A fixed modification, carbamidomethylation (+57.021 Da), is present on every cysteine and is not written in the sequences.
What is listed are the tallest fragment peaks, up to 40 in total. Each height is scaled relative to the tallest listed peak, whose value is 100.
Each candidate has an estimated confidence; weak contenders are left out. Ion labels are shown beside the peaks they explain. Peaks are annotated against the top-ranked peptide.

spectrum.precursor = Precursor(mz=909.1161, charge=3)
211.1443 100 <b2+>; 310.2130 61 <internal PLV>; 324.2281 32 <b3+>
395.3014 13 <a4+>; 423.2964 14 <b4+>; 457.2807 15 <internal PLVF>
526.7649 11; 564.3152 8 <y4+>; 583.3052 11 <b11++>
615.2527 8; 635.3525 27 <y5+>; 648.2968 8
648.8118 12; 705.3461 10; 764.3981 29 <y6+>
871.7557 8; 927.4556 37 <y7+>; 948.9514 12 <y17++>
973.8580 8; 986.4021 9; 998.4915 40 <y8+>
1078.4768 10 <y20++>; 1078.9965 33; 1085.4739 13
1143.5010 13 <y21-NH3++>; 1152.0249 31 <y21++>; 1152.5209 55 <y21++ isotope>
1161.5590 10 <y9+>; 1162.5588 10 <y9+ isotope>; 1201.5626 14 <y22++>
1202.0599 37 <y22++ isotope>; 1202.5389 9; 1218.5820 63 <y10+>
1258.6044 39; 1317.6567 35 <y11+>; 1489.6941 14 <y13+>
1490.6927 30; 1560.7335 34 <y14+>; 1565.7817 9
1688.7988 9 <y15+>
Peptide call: IPLVFGSDAHQAGDVGYAYEAFLER (99%)
PTMs: none
Elemental formula: C125H181N31O38
Calculated mass: 2724.3184 Da
Precursor error: +3.0 ppm
Intensity explained: 78%
Bonds covered: 16 of 24
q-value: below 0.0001
Source protein: Histidinol-phosphatase (hisK, O34411)
Species: Bacillus subtilis
Stretches of unproven order: I1-P2, G6-D8, A9-H10, G13-D14, F22-R25

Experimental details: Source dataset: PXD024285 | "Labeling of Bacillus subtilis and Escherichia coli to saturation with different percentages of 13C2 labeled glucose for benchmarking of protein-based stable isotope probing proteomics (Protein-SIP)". Species listed for the study: Escherichia coli and Bacillus subtilis subsp. subtilis 6051-HGW. Sample conditions: strain: ATCC 6051; material: cells; medium: Bacillus minimal medium with glucose; treatment: glucose-2-13C labeling; dose: 0% 13C2 glucose (natural abundance). The enzyme used for digestion was trypsin. Instrument and fragmentation method: Q Exactive Plus, HCD.